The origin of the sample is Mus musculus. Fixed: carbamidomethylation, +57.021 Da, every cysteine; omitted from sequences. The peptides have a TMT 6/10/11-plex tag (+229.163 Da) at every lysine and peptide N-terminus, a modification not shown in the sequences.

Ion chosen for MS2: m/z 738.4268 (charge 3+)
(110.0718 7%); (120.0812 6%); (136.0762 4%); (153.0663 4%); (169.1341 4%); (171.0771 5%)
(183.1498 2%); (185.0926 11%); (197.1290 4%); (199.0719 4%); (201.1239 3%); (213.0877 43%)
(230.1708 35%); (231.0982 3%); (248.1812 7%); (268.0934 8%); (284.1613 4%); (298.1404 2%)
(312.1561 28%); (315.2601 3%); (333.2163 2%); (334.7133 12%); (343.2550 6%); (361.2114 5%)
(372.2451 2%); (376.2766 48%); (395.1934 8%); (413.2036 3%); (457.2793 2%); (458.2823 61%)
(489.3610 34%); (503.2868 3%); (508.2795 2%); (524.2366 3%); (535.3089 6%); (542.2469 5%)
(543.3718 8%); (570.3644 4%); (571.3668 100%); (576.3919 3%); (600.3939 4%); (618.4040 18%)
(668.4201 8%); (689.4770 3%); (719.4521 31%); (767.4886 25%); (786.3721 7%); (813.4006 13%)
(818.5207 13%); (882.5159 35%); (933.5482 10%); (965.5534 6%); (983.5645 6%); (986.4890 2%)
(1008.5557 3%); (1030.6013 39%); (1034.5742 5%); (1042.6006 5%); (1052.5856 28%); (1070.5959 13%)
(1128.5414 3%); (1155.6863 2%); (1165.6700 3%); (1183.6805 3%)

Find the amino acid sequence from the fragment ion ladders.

Precursor m/z 738.4268 at 3+ works out to 2212.259 Da neutral mass.

y series, reading in from the C-terminus, initial value water plus a proton (19.018):
y1 376.2766: +357.2588 = K(+229.16)
y2 489.3610: +113.0844 = L/I
y3 618.4040: +129.0430 = E
y4 719.4521: +101.0481 = T
y5 818.5207: +99.0686 = V
y6 933.5482: +115.0275 = maybe D
y7 1030.6013: +97.0531 = P
What is left from the last y ion to MH+: 1182.66 = an unread stretch

b ions: N-terminus first, starting mass one proton (1.007):
b1 343.2550: +342.2477 = L/I with the terminal +229.16
b2 458.2823: +115.0273 = D
b3 571.3668: +113.0845 = L/I
b4 668.4201: +97.0533 = P
b5 767.4886: +99.0685 = V
b6 882.5159: +115.0273 = maybe D
b7 983.5645: +101.0486 = T
b8 1070.5959: +87.0314 = S
b9 1183.6805: +113.0846 = L/I

These steps get as far as LDLPV[115.0273 Da]TSLP[115.0275 Da]VTELK, leaving the gaps open. Mass does not tell L from I, so L stands for either.

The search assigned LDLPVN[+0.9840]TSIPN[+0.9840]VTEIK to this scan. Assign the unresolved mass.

115.0273 = N[+0.9840] (calculated 115.027)
115.0275 = N[+0.9840] (calculated 115.027)
Its calculated mass is 2212.261 Da, and the precursor gives 2212.259.

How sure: 99%
Fragment ions:
y1 376.28
y2 489.36
y3 618.40
y4 719.45
y5 818.52
y6 933.55
y7 1030.60
b1 343.26
b2 458.28
b3 571.37
b4 668.42
b5 767.49
b6 882.52
b7 983.56
b8 1070.60
b9 1183.68
y3-H2O 600.39
b7-H2O 965.55
b8-H2O 1052.59
b9-H2O 1165.67
a1 315.26
a3 543.37
a8 1042.60
a9 1155.69
internal PV-CO 169.13
internal PN[+0.9840]-CO 185.09
internal PV 197.13
internal SI 201.12
internal PN[+0.9840] 213.09
internal TE 231.10
internal PVN[+0.9840] 312.16
internal PVN[+0.9840]T 413.20
internal PN[+0.9840]VTE 542.25
intact tag 230.17